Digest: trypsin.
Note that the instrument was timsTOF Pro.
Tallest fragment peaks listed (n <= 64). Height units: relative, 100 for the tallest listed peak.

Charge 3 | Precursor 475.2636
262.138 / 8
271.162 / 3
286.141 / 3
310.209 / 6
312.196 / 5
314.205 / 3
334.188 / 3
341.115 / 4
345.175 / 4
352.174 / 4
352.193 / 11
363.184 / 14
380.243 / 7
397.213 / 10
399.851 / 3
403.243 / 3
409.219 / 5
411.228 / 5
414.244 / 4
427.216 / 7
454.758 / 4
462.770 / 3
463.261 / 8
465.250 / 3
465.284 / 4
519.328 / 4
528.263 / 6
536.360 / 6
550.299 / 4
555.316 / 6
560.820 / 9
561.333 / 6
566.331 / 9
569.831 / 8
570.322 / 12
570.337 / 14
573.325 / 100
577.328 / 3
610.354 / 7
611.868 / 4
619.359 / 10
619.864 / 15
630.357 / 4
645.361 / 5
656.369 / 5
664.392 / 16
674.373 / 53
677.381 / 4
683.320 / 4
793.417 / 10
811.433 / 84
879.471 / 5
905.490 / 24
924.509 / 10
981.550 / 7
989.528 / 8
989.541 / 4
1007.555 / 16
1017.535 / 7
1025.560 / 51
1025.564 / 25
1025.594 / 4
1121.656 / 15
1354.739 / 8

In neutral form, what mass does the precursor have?
Using (m/z − 1.00728) × 3, the mass is 1422.769 Da.

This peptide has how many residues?
13 residues.

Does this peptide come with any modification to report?
Modifications to report: none.

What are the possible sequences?
ADVITLHTPLTDK
How sure: 0.99

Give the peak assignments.
262.138 (y2+); 363.184 (y3+); 573.325 (y5+); 674.373 (y6+); 811.433 (y7+); 924.509 (y8+); 462.770 (y8++); 1025.564 (y9+); 569.831 (y10++); 619.359 (y11++); 286.141 (b3+); 345.175 (y3-H2O+); 555.316 (y5-H2O+); 656.369 (y6-H2O+); 793.417 (y7-H2O+); 397.213 (y7-H2O++); 1007.555 (y9-H2O+); 560.820 (y10-H2O++); 610.354 (y11-H2O++); 314.205 (VIT internal); 427.216 (PLTD internal); 465.284 (ITLH internal)